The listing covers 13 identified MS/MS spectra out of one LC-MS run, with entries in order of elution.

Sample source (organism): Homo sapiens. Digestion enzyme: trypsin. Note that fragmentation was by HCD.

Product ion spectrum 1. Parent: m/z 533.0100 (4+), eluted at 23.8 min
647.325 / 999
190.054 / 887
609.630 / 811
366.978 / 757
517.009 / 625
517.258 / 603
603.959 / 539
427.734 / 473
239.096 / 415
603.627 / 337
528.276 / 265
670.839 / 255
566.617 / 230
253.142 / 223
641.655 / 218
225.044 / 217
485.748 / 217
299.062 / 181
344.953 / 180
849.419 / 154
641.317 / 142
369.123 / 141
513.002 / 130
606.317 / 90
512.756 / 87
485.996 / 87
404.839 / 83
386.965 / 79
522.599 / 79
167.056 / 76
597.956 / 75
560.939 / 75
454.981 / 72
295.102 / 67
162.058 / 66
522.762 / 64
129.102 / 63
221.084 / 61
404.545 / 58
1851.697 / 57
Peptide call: [+42.0106]-M[+15.9949]IEDNKENKDHSLERGR
Estimated probability: 90%
Modifications: acetylation on the N-terminus and oxidation on M1
Peaks accounted for: 647.325 [y16+++]; 190.054 [b1]; 609.630 [y15+++]; 517.009 [prec-CH4SO++++]; 517.258 [prec-CH4SO++++ M+1]; 427.734 [y7++]; 528.276 [y13+++]; 670.839 [y11++]; 566.617 [y14+++]; 485.748 [y16++++]; 849.419 [y14++]; 606.317 [y10++]; 485.996 [y16++++ M+1]; 162.058 [a1]; 404.545 [y10+++]

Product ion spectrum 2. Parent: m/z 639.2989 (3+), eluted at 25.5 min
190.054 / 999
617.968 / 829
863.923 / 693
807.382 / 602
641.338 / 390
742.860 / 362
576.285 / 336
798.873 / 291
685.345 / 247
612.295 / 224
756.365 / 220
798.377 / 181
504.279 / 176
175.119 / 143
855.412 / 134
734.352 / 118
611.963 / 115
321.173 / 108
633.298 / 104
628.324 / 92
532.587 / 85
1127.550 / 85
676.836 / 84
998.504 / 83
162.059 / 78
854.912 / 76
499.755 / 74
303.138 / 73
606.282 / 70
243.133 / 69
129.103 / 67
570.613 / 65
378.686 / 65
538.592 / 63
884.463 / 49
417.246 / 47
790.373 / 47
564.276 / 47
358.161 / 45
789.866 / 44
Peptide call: [+42.0106]-M[+15.9949]IEDNKENKDHSLER
Estimated probability: 99%
Modifications: acetylation on the N-terminus and oxidation on M1
Peaks accounted for: 190.054 [b1]; 617.968 [prec-CH4SO+++]; 863.923 [y14++]; 807.382 [y13++]; 641.338 [y5]; 742.860 [y12++]; 576.285 [y14+++]; 798.873 [y13-NH3++]; 685.345 [y11++]; 756.365 [y6]; 798.377 [y13-H2O++]; 504.279 [y4]; 175.119 [y1]; 855.412 [y14-NH3++]; 734.352 [y12-NH3++]; 321.173 [y5++]; 633.298 [prec-H2O+++]; 628.324 [y10++]; 1127.550 [y9]; 676.836 [y11-NH3++]; 998.504 [y8]; 162.059 [a1]; 854.912 [y14-H2O++]; 499.755 [y8++]; 303.138 [b2]; 243.133 [internal-IE]; 378.686 [y6++]; 538.592 [y13+++]; 884.463 [y7]; 417.246 [y3]; 564.276 [y9++]; 358.161 [internal-IED]

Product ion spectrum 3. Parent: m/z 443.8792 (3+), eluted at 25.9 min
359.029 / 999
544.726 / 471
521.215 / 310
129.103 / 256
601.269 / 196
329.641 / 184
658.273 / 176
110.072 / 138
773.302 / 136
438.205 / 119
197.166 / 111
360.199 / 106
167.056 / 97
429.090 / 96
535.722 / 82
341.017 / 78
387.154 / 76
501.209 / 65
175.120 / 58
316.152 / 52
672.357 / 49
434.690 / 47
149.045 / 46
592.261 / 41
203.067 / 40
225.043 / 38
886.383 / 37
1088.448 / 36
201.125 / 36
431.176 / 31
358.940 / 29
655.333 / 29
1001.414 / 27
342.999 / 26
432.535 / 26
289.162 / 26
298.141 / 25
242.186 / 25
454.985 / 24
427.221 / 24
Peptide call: KISDLDHC[+57.0215]AN[+0.9840]R
Estimated probability: 99%
Modifications: carbamidomethylation on C8 and deamidation on N10
Peaks accounted for: 544.726 [y9++]; 521.215 [y4]; 601.269 [y10++]; 329.641 [y5++]; 658.273 [y5]; 110.072 [immonium H]; 773.302 [y6]; 438.205 [prec-NH3+++]; 535.722 [y9-H2O++]; 387.154 [y6++]; 501.209 [y8++]; 175.120 [y1]; 316.152 [internal-ISD]; 672.357 [b6]; 434.690 [y7-H2O++]; 592.261 [y10-H2O++]; 203.067 [internal-SD]; 886.383 [y7]; 1088.448 [y9]; 201.125 [internal-IS]; 431.176 [internal-SDLD]; 655.333 [b6-NH3]; 1001.414 [y8]; 298.141 [internal-ISD-H2O]; 242.186 [b2]; 427.221 [b4-NH3]

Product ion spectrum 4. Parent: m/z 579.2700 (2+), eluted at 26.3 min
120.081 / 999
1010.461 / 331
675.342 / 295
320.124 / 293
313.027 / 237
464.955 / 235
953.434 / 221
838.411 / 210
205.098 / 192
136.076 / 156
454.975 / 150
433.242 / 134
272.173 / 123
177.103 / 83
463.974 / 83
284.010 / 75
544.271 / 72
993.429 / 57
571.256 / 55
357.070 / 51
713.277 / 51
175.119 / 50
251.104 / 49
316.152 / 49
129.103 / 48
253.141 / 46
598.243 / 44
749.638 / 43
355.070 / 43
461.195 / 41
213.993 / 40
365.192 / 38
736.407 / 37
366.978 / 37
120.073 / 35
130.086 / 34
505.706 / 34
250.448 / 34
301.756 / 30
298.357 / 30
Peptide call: FGDYNQNTAK
Estimated probability: 90%
Modifications: none
Peaks accounted for: 120.081 [immonium F]; 1010.461 [y9]; 675.342 [y6]; 320.124 [b3]; 953.434 [y8]; 838.411 [y7]; 205.098 [b2]; 136.076 [immonium Y]; 433.242 [y4]; 177.103 [a2]; 544.271 [y5-NH3]; 993.429 [y9-NH3]; 129.103 [y1-H2O]; 130.086 [y1-NH3]

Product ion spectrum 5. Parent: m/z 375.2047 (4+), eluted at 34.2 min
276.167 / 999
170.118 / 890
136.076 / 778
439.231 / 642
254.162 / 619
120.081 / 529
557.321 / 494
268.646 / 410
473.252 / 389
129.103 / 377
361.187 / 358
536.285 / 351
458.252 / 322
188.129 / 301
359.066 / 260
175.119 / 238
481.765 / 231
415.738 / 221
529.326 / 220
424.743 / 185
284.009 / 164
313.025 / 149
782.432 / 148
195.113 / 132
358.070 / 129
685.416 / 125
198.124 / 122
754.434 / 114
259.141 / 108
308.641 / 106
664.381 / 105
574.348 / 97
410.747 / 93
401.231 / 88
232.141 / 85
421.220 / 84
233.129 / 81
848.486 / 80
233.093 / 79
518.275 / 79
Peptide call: RPFGVKYNPYTR
Estimated probability: 99%
Modifications: none
Peaks accounted for: 276.167 [y2]; 136.076 [immonium Y]; 439.231 [y3]; 254.162 [b2]; 120.081 [immonium F]; 557.321 [b5]; 268.646 [y4++]; 473.252 [b8-NH3++]; 536.285 [y4]; 458.252 [b4]; 175.119 [y1]; 481.765 [b8++]; 415.738 [b7-H2O++]; 529.326 [a5]; 424.743 [b7++]; 685.416 [b6]; 259.141 [y2-NH3]; 401.231 [b3]; 421.220 [y3-H2O]; 848.486 [b7]; 518.275 [y4-H2O]

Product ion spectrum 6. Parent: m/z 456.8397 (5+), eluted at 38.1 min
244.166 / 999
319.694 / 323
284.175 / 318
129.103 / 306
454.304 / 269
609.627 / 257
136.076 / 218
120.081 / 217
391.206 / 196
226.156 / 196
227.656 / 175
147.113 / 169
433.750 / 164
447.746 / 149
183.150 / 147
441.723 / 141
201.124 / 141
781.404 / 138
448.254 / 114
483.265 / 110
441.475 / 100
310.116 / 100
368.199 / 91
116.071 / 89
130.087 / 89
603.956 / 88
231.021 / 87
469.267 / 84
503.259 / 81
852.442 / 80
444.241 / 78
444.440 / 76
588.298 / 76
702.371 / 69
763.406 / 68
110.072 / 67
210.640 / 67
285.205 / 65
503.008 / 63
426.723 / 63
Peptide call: RKYFADLAM[+15.9949]NYKHGDPIPK
Estimated probability: 90%
Modifications: oxidation on M9
Peaks accounted for: 244.166 [y2]; 129.103 [y1-H2O]; 454.304 [y4]; 609.627 [b15+++]; 136.076 [immonium Y]; 120.081 [immonium F]; 391.206 [b6++]; 226.156 [y2-H2O]; 227.656 [y4++]; 147.113 [y1]; 447.746 [b7++]; 781.404 [b6]; 483.265 [b8++]; 310.116 [internal-HGD]; 130.087 [y1-NH3]; 763.406 [y7]; 110.072 [immonium H]; 285.205 [b2]

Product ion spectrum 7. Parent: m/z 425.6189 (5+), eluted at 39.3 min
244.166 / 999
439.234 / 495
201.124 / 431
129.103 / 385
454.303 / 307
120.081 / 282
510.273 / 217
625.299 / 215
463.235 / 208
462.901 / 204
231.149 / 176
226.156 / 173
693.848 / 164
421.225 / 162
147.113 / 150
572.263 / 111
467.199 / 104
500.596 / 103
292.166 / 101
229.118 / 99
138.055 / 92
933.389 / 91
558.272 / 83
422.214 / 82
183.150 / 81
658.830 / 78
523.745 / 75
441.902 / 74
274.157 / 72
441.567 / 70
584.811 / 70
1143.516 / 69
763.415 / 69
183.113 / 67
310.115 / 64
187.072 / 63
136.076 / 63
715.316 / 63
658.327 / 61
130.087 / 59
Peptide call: KYFADLAM[+15.9949]NYKHGDPIPK
Estimated probability: 99%
Modifications: oxidation on M8
Peaks accounted for: 244.166 [y2]; 439.234 [b3]; 201.124 [internal-DL-CO]; 129.103 [y1-H2O]; 454.303 [y4]; 120.081 [immonium F]; 510.273 [b4]; 625.299 [b5]; 463.235 [y12+++ M+1]; 462.901 [y12+++]; 226.156 [y2-H2O]; 693.848 [y12++]; 421.225 [b3-H2O]; 147.113 [y1]; 500.596 [y13+++]; 292.166 [b2]; 229.118 [internal-DL]; 422.214 [prec-NH3^5]; 658.830 [y11++ M+1]; 274.157 [b2-H2O]; 584.811 [y10++]; 763.415 [y7]; 310.115 [internal-HGD]; 187.072 [internal-AD]; 136.076 [immonium Y]; 658.327 [y11++]; 130.087 [y1-NH3]

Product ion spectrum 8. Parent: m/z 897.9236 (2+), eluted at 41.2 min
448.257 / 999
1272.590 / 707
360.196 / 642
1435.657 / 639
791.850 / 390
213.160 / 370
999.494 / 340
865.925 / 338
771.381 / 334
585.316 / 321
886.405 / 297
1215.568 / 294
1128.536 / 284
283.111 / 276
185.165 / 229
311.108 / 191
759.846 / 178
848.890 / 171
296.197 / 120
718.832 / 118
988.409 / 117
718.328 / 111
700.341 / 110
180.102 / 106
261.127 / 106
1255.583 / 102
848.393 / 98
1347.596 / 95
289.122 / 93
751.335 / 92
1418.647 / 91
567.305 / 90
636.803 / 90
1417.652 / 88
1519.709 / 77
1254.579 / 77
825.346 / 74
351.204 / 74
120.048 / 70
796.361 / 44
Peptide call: VLM[+15.9949]YGSELDADHPGFK
Estimated probability: 99%
Modifications: oxidation on M3
Peaks accounted for: 448.257 [y4]; 1272.590 [y12]; 360.196 [b3]; 1435.657 [y13]; 791.850 [y14++]; 213.160 [b2]; 999.494 [y9]; 865.925 [prec-CH4SO++]; 771.381 [y7]; 585.316 [y5]; 886.405 [y8]; 1215.568 [y11]; 1128.536 [y10]; 283.111 [internal-M[+15.9949]Y-CO]; 185.165 [a2]; 311.108 [internal-M[+15.9949]Y]; 759.846 [y14-CH4SO++]; 848.890 [y15++ M+1]; 296.197 [b3-CH4SO]; 718.832 [y13++ M+1]; 718.328 [y13++]; 700.341 [y6]; 261.127 [internal-LM[+15.9949]]; 1255.583 [y12-H2O M+1]; 848.393 [y15++]; 1347.596 [b12]; 751.335 [b14++]; 1418.647 [y13-H2O M+1]; 636.803 [y12++]; 1417.652 [y13-H2O]; 1254.579 [y12-H2O]; 351.204 [y3]; 796.361 [b7]

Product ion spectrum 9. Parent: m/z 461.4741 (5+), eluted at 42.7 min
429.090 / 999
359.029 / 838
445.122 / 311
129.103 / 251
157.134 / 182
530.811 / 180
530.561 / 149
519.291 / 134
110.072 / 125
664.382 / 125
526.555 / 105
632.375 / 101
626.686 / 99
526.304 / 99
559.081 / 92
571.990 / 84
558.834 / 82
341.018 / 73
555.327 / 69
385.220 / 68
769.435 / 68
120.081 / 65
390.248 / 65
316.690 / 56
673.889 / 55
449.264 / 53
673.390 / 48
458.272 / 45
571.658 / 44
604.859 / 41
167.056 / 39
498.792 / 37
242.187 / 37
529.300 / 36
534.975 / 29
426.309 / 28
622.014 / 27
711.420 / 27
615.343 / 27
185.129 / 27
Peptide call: ALKIFQEKHVNLLHIESRK
Estimated probability: 99%
Modifications: none
Peaks accounted for: 129.103 [y1-H2O]; 157.134 [a2]; 519.291 [y4]; 110.072 [immonium H]; 664.382 [y16+++]; 632.375 [y5]; 626.686 [y15+++]; 555.327 [y9++]; 385.220 [y6++]; 769.435 [y6]; 120.081 [immonium F]; 390.248 [y3]; 316.690 [y5++]; 673.889 [y11++ M+1]; 449.264 [y11+++]; 673.390 [y11++]; 604.859 [y10++]; 534.975 [y13+++]; 426.309 [b4]; 711.420 [b12++]; 615.343 [y5-NH3]; 185.129 [b2]

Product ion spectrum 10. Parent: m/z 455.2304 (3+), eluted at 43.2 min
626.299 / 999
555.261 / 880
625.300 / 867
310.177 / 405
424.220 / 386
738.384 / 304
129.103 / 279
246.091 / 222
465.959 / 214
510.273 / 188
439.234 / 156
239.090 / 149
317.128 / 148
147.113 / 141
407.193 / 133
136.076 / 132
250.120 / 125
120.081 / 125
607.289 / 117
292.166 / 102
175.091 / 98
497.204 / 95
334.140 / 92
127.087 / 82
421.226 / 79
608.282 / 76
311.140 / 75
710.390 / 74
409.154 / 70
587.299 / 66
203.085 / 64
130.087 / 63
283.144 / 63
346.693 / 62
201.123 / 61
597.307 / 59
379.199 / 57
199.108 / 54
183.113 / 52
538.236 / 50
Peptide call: KYFADLAMNYK
Estimated probability: 99%
Modifications: none
Peaks accounted for: 626.299 [y5]; 555.261 [y4]; 625.300 [b5]; 310.177 [y2]; 424.220 [y3]; 738.384 [b6]; 129.103 [y1-H2O]; 246.091 [internal-MN]; 510.273 [b4]; 439.234 [b3]; 317.128 [internal-AMN]; 147.113 [y1]; 407.193 [y3-NH3]; 136.076 [immonium Y]; 120.081 [immonium F]; 607.289 [b5-H2O]; 292.166 [b2]; 175.091 [internal-AM-CO]; 497.204 [internal-YFAD]; 334.140 [internal-FAD]; 421.226 [b3-H2O]; 311.140 [internal-YF]; 710.390 [a6]; 409.154 [internal-MNY]; 203.085 [internal-AM]; 130.087 [y1-NH3]; 283.144 [internal-YF-CO]; 597.307 [a5]; 538.236 [y4-NH3]

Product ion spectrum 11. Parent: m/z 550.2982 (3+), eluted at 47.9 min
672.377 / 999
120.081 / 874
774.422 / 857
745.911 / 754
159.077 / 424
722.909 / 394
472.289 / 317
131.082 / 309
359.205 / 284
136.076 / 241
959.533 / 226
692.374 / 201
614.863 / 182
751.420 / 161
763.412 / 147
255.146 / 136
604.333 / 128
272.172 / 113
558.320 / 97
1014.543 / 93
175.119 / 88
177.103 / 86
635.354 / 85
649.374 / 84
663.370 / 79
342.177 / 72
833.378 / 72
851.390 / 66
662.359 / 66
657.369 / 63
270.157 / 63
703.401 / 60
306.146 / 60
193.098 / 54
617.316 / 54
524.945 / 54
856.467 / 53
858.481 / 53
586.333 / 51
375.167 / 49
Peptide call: [+42.0106]-SGFTVRPVAGYLSPR
Estimated probability: 99%
Modifications: acetylation on the N-terminus
Peaks accounted for: 120.081 [immonium F]; 159.077 [a2]; 722.909 [y13-H2O++]; 472.289 [y4]; 359.205 [y3]; 136.076 [immonium Y]; 959.533 [y9]; 692.374 [y6]; 751.420 [y14-H2O++]; 763.412 [y7]; 255.146 [y2-NH3]; 272.172 [y2]; 558.320 [y10++]; 1014.543 [b10]; 175.119 [y1]; 635.354 [y5]; 649.374 [y12-H2O++]; 342.177 [y3-NH3]; 306.146 [a3]

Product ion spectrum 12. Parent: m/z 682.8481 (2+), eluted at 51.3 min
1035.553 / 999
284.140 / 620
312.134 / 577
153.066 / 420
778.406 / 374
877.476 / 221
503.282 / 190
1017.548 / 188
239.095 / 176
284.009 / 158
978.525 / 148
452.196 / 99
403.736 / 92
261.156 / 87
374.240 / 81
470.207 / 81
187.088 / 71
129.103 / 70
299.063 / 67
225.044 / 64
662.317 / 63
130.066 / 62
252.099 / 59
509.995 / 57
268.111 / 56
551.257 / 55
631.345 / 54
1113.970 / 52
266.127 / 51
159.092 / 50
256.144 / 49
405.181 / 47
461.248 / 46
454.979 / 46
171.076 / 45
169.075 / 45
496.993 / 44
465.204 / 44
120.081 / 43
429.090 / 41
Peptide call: [+42.0106]-TWGTVFQELNK
Estimated probability: 99%
Modifications: acetylation on the N-terminus
Peaks accounted for: 1035.553 [y9]; 312.134 [b2-H2O]; 778.406 [y6]; 877.476 [y7]; 503.282 [y4]; 978.525 [y8]; 261.156 [y2]; 374.240 [y3]; 470.207 [b4-H2O]; 129.103 [y1-H2O]; 631.345 [y5]; 159.092 [immonium W]; 120.081 [immonium F]

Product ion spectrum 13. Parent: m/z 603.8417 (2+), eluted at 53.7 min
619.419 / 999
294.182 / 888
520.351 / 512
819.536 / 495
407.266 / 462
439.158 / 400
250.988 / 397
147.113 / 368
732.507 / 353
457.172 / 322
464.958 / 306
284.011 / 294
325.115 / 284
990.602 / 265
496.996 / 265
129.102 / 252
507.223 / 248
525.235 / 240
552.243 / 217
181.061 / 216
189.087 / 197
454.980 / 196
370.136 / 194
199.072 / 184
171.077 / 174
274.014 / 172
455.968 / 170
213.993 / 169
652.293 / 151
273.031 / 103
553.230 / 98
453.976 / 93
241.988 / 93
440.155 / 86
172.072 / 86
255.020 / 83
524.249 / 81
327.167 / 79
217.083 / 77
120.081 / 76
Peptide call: ESGNSIVLLFK
Estimated probability: 99%
Modifications: none
Peaks accounted for: 619.419 [y5]; 294.182 [y2]; 520.351 [y4]; 819.536 [y7]; 407.266 [y3]; 147.113 [y1]; 732.507 [y6]; 457.172 [b5-H2O]; 990.602 [y9]; 129.102 [y1-H2O]; 189.087 [a2]; 370.136 [b4-H2O]; 199.072 [b2-H2O]; 172.072 [internal-GN]; 217.083 [b2]; 120.081 [immonium F]